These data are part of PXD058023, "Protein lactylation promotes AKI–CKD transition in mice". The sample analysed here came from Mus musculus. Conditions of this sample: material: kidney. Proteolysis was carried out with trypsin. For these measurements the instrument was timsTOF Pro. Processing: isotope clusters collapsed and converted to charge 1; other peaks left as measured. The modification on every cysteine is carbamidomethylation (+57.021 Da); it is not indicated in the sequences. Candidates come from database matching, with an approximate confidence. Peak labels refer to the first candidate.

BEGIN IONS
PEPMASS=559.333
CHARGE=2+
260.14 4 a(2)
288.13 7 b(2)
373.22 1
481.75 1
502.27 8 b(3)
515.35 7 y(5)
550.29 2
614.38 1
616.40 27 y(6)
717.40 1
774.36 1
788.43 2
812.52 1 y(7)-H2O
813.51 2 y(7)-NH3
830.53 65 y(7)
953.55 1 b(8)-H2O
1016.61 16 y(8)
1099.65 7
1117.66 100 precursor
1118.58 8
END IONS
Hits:
1. TWK[hydroxyisobutyryl]TLALAK: probable, 90%
Chemical formula: C53H88N12O14 | Theoretical neutral mass: 1116.6543 Da | Share of listed intensity explained: 91% | Backbone bonds with an ion: 4 of 8 | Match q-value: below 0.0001 | From protein: Nucleoprotein TPR (Tpr, F6ZDS4) | Precursor neutral mass: 1116.651 Da | Order not fixed by the main ion series: L5-K9